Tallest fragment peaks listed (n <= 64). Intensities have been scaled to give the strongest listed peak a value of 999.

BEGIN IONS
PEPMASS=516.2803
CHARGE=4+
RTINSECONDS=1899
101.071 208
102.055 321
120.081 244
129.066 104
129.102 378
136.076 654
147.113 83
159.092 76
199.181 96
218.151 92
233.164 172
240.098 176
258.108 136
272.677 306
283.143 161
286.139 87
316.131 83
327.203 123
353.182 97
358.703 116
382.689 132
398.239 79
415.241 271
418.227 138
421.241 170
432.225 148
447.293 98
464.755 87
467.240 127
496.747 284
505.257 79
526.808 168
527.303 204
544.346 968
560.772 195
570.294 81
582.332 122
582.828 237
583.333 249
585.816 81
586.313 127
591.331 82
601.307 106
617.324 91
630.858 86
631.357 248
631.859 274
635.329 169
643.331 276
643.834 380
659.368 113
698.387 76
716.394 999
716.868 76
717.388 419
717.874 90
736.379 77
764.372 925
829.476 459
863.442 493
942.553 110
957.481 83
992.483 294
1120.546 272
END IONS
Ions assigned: y1 +K = 147.113 | y2 +A = 218.151 | y4 +TK = 447.293 | y5 +P = 544.346 | y5(2+) = 272.677 | y6 +D = 659.368 | y7 +G = 716.394 | y7(2+) = 358.703 | y8 +L = 829.476 | y8(2+) = 415.241 | y9 +L = 942.553 | b3 +YFR = 467.240 | b5 +PA = 635.329 | b6 +E = 764.372 | b6(2+) = 382.689 | b7 +V = 863.442 | b7(2+) = 432.225 | b8 +E = 992.483 | b8(2+) = 496.747 | b9 +Q = 1120.546 | b9(2+) = 560.772 | b10(2+) +L = 617.324 | y1-H2O = 129.102 | y7-H2O = 698.387 | y10-H2O(2+) = 526.808 | y10-NH3(2+) = 527.303 | y11-H2O(2+) = 591.331 | a2 = 283.143 | a6 = 736.379 | int(EQ-H2O) = 240.098 | int(EQ) = 258.108 | int(LGD) = 286.139 | int(PTK) = 327.203 | int(PTKA) = 398.239 | imm. Q = 101.071 | imm. E = 102.055 | imm. F = 120.081 | imm. Y = 136.076
Interpretation: YFRPAEVEQLLGDPTKAK
Confidence: confident
PTMs: none; Elemental formula: C94H148N24O28; Calculated mass: 2061.0895 Da; Precursor error: +1.3 ppm; Intensity explained: 71%; Bond coverage: 13 of 17; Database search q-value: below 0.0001; From protein: GDP-mannose 4,6-dehydratase (gmd, B2URI9); Location: 305-322; Taxon: Akkermansia muciniphila; Observed mass: 2061.092 Da; Residues whose order the peaks leave open: Y1-R3, P4-A5, T15-K16

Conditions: The biological source of the sample is Akkermansia muciniphila ATCC BAA-835. Experimental condition: strain: MucT (ATCC BAA-835); material: cells; medium: basal medium; treatment: vehicle control; time: 21 h. Digest: trypsin. Data were collected with HCD fragmentation on Orbitrap Exploris 480.